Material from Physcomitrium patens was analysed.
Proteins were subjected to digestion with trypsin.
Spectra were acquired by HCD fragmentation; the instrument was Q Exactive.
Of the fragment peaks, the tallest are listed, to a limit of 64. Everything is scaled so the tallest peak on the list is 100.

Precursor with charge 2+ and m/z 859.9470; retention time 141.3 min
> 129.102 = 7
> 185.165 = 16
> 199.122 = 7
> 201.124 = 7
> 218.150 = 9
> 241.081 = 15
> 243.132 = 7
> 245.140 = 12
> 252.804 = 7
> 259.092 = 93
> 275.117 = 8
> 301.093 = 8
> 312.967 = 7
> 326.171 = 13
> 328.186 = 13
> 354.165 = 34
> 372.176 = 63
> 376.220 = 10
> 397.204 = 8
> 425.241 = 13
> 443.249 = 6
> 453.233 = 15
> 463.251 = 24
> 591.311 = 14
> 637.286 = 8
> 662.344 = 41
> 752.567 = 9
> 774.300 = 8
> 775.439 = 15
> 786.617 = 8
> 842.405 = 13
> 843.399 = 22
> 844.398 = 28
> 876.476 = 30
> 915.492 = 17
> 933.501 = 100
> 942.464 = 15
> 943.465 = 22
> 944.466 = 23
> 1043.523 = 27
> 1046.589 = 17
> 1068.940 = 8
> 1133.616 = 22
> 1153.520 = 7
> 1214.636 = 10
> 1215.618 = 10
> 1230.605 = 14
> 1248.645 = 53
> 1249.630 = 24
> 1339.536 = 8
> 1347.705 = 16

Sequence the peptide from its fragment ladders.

Precursor at m/z 859.9470 and 2+, hence neutral mass 1717.879 Da.

y series from the C-terminal end, starting value H2O + H+ (19.018):
y2 218.150: +199.132 = a gap, perhaps A + K
y4 376.220: +158.070 = a gap, perhaps A + S, or G + T
y5 463.251: +87.031 = S
y6 591.311: +128.060 = Q
y7 662.344: +71.033 = A
y8 775.439: +113.095 = L/I
y9 876.476: +101.037 = T
y10 933.501: +57.025 = G
y11 1046.589: +113.088 = L/I
y12 1133.616: +87.027 = S
y13 1248.645: +115.029 = D
y14 1347.705: +99.060 = V
Step from the final y ion to the whole peptide (MH+): 371.18 = an unresolved gap

Stepping through the b ions from the N-terminus, beginning from a proton (1.007):
b2 259.092: +258.085 = a mass that would fit E + E
b3 372.176: +113.084 = L/I
b? 843.399: +471.223 = an unresolved gap
b? 944.466: +101.067 = T

That gives [gap 258.085]LVDSLGTLAQS[gap 158.070][gap 199.132]; these steps do not settle the rest. Leu and Ile weigh the same, so both are written L.

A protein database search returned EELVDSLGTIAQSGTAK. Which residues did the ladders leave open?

Gap 258.085 -> EE (258.085)
Gap 158.070 -> GT (158.069)
Gap 199.132 -> AK (199.132)
Total: 1717.873 Da calculated, 1717.879 Da from the precursor.

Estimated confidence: confident, 99%
Labelled peaks: 933.501 is y10, 259.092 is b2, 372.176 is b3, 1248.645 is y13, 662.344 is y7, 354.165 is b3-H2O, 876.476 is y9, 463.251 is y5, 944.466 is b9, 843.399 is b8, 1133.616 is y12, 915.492 is y10-H2O, 1046.589 is y11, 1347.705 is y14, 775.439 is y8, 453.233 is b4-H2O, 241.081 is b2-H2O, 591.311 is y6, 328.186 is LVD internal, 376.220 is y4, 218.150 is y2, 201.124 is y2-NH3, 243.132 is EL internal, 129.102 is y1-H2O